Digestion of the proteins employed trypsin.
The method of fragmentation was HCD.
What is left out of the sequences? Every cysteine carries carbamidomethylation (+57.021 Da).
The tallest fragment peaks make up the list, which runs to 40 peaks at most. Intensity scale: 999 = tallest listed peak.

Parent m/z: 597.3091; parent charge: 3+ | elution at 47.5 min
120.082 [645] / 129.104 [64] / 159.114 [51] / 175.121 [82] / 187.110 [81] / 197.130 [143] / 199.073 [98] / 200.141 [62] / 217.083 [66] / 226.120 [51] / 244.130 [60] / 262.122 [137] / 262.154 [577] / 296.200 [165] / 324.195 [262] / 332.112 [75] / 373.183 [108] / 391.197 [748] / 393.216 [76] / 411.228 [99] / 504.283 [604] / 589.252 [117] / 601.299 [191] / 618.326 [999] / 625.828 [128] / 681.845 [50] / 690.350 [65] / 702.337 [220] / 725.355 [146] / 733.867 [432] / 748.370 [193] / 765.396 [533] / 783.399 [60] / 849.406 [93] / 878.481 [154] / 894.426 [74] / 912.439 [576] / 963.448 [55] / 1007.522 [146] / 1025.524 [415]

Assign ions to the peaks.
| m/z | ion |
|---|---|
| 175.12 | y1 +R |
| 262.15 | y2 +S |
| 391.20 | y3 +E |
| 504.28 | y4 +L |
| 618.33 | y5 +N |
| 765.40 | y6 +F |
| 878.48 | y7 +L |
| 1007.52 | y8 +E |
| 625.83 | y10²⁺ +DK |
| 690.35 | y11²⁺ +E |
| 733.87 | y12²⁺ +S |
| 324.20 | b3 +[Gln->pyro-Glu]-QIV |
| 411.23 | b4 +S |
| 783.40 | b7 +EDK |
| 912.44 | b8 +E |
| 1025.52 | b9 +L |
| 373.18 | y3-H2O |
| 244.13 | y4-NH3²⁺ |
| 601.30 | y5-NH3 |
| 748.37 | y6-NH3 |
| 725.36 | y12-NH3²⁺ |
| 393.22 | b4-H2O |
| 894.43 | b8-H2O |
| 197.13 | a2 |
| 296.20 | a3 |
| 159.11 | int(VS-CO) |
| 187.11 | int(VS) |
| 199.07 | int(SE-H2O) |
| 217.08 | int(SE) |
| 262.12 | int(FN) |
| 332.11 | int(SED) |
| 120.08 | F immonium |

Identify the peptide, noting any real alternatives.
{"[Gln->pyro-Glu]-QIVSEDKELFNLESR": "almost certain, 99%"}

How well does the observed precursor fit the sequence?
The deviation from the calculated m/z of 597.3037 is +9.0 ppm.